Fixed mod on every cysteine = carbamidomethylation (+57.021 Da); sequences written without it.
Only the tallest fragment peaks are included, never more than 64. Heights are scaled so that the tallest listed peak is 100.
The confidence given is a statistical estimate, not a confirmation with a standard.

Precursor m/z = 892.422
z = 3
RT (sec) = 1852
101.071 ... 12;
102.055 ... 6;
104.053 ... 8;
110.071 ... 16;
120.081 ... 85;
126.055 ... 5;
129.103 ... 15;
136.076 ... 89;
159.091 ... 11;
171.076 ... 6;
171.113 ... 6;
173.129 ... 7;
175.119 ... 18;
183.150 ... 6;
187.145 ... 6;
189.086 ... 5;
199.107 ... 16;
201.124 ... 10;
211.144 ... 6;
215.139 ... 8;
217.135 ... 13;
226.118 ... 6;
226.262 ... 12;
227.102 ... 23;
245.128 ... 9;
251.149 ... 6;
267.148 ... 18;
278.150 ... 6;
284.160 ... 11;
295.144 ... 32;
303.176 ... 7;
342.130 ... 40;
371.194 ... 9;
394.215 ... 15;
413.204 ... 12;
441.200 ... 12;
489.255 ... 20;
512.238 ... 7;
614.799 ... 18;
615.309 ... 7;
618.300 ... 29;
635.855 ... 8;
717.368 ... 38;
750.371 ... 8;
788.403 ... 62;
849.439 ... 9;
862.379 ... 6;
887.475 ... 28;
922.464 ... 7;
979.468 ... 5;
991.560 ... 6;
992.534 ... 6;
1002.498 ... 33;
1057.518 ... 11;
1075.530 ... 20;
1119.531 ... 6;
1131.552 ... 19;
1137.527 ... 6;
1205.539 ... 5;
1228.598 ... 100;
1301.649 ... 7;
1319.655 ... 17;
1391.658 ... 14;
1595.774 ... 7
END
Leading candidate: STLSVTCMVTGFYPEDVAVEWQR, probability 0.99
Molecular formula: C118H179N29O38S2; Monoisotopic mass: 2674.2407 Da; Intensity explained: 74%; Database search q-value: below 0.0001
Peak annotations: 101.07 is immonium Q | 102.06 is immonium E | 104.05 is immonium M | 120.08 is immonium F | 136.08 is immonium Y | 159.09 is immonium W | 171.08 is b2-H2O+ | 171.11 is internal VA | 173.13 is internal LS-CO | 175.12 is y1+ | 187.15 is internal TL-CO | 189.09 is b2+ | 199.11 is internal PE-CO | 201.12 is internal LS | 215.14 is internal TL | 227.10 is internal PE | 245.13 is y3++ | 284.16 is b3-H2O+ | 303.18 is y2+ | 342.13 is internal PED | 371.19 is b4-H2O+ | 441.20 is internal PEDV | 489.26 is y3+ | 512.24 is internal PEDVA | 614.80 is y10++ | 618.30 is y4+ | 717.37 is y5+ | 788.40 is y6+ | 862.38 is b8-H2O+ | 887.48 is y7+ | 979.47 is b9+ | 1002.50 is y8+ | 1119.53 is b11-H2O+ | 1131.55 is y9+ | 1137.53 is b11+ | 1228.60 is y10+ | 1391.66 is y11+

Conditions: Protein cleavage by trypsin. Which instrument? Orbitrap Exploris 480.